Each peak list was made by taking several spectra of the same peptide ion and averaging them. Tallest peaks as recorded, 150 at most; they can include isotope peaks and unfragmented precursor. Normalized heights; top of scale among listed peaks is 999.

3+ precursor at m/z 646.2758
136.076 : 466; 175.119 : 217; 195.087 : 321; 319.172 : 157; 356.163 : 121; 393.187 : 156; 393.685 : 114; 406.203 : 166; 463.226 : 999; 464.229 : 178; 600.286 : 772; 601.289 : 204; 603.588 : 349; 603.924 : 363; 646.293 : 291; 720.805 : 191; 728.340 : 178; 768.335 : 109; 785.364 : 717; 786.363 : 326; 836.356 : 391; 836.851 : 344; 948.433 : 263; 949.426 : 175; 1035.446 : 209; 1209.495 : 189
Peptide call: QHGSSSGSSSSYGQHGSGSR
Confidence: 99%
Formula: C74H113N29O33
Monoisotopic mass: 1935.8056 Da
Protein's organism: Homo sapiens
What each peak is: 175.119 y(1), 319.172 y(3), 406.203 y(4), 463.226 y(5), 600.286 y(6), 728.340 y(7), 785.364 y(8), 393.187 y(8)++, 948.433 y(9), 1035.446 y(10), 720.805 y(15)++, 836.356 y(18)++, 603.588 y(19)+++, 1209.495 b(13), 195.087 y(4)-NH3++, 356.163 y(7)-NH3++, 768.335 y(8)-NH3, 136.076 Imm-Y, 393.685 y(8)++ iso1, 464.229 y(5) iso1, 601.289 y(6) iso1, 603.924 y(19)+++ iso1, 786.363 y(8) iso1, 836.851 y(18)++ iso1, 949.426 y(9) iso1

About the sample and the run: Species sampled: Homo sapiens. Fragmentation used: HCD.